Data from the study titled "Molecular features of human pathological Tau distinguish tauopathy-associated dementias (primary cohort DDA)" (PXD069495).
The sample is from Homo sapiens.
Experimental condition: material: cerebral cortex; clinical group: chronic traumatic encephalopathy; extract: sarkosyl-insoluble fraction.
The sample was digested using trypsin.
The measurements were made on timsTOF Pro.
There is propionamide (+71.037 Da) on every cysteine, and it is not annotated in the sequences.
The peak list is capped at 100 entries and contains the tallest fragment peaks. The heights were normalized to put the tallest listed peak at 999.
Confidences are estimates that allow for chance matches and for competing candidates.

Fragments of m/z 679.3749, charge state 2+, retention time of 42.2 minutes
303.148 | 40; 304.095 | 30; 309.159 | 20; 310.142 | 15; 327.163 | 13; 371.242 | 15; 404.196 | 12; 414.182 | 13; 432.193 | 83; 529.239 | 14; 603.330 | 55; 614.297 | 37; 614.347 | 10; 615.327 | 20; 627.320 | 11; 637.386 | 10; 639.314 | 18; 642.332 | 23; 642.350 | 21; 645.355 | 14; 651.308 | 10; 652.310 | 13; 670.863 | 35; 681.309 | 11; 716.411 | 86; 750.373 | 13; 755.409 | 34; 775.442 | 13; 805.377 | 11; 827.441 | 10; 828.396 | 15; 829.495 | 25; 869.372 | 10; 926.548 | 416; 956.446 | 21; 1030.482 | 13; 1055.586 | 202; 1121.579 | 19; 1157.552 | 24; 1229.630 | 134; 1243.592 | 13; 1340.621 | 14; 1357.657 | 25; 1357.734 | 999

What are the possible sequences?
KCEPIIMTVPR [near certain]

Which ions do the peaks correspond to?
303.15: b(2) | 304.10: int. CE | 371.24: y(3) | 404.20: a(3) | 414.18: b(3)-H2O | 432.19: b(3) | 529.24: b(4) | 603.33: y(5) | 615.33: y(10)++ | 642.33: b(5) | 670.86: p-NH3++ | 716.41: y(6) | 755.41: b(6) | 829.50: y(7) | 926.55: y(8) | 1055.59: y(9) | 1229.63: y(10) | 1357.73: p

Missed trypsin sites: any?
It contains 1, located after K1.

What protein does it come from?
Coronin-1C (CORO1C, Q9ULV4), residues 342 to 352 (not unique: other genes encoding it, 1).

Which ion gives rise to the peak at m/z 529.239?
The ion at m/z 529.239 is b(4), corresponding to the first 4 residues (KCEP), charge 1+.

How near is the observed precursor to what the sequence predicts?
Compared with the calculated m/z (679.3702), the error amounts to +7.0 ppm.